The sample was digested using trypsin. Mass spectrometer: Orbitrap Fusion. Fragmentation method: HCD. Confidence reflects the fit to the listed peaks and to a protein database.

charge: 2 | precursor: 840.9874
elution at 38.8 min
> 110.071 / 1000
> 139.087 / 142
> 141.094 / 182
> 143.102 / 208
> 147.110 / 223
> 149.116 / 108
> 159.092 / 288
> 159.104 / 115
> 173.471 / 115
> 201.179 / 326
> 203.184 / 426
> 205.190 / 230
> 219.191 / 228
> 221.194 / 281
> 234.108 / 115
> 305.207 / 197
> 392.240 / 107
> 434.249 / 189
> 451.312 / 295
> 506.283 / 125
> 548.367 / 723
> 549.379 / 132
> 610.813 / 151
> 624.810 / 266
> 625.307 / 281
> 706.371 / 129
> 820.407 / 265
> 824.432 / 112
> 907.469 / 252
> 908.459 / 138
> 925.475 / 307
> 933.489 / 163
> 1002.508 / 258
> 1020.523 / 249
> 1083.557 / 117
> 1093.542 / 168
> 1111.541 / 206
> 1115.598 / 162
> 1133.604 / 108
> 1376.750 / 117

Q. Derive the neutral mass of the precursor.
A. Using (m/z − 1.00728) × 2, the mass is 1679.960 Da.

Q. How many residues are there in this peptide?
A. 10 amino acid residues.

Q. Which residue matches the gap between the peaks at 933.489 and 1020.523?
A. gap=87.034; residue=serine (S); residue mass=87.032

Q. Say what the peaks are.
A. 392.240: b1; 451.312: y1; 506.283: b2; 548.367: y2; 706.371: b4; 820.407: b5; 933.489: b6; 1002.508: b7-18; 1020.523: b7; 1115.598: b8-18; 1133.604: b8

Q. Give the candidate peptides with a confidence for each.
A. (+304.21)-SNAENISIPK(+304.21)
P(correct): 99%
Alternative assignments: none close